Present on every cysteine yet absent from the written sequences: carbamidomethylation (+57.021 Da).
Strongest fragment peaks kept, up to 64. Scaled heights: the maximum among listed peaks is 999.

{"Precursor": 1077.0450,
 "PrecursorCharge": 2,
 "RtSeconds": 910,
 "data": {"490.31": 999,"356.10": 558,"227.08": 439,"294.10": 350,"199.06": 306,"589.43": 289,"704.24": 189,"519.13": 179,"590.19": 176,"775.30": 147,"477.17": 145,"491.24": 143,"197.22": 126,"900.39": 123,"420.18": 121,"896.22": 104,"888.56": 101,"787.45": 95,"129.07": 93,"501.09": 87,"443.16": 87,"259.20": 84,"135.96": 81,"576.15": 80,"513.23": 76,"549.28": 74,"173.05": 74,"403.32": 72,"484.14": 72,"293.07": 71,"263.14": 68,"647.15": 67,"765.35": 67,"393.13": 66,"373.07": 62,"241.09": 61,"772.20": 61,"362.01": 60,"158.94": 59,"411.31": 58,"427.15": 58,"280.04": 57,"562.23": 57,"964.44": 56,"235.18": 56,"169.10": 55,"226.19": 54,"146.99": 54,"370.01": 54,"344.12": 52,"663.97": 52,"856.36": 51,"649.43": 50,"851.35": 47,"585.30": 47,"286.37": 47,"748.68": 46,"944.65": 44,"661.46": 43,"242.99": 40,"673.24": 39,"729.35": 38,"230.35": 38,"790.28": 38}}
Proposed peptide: VTPEEYAGQITLM[Oxidation]DVPVFK - 98%
Precursor error: -0.4 ppm
Matched intensity: 36%
Cleavages seen: 10 of 18
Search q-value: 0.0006
Order not shown by the fragments: V1-E4, E5-A7, G8-T11
Assignments: 129.07 y1-H2O, 135.96 imm. Y, 146.99 y1, 173.05 a2, 280.04 b3-H2O, 294.10 y2, 393.13 y3, 427.15 b4, 490.31 y4, 491.24 y4 iso1, 589.43 y5, 704.24 y6, 772.20 b7-H2O, 790.28 b7, 851.35 y7, 964.44 y8

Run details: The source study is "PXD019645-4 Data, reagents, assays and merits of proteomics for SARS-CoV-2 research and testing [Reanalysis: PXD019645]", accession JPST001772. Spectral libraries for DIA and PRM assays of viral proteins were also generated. Proteolysis: trypsin. Spectra were acquired on Orbitrap Fusion Lumos. Low-resolution MS/MS; allow 0.5 m/z on fragment masses.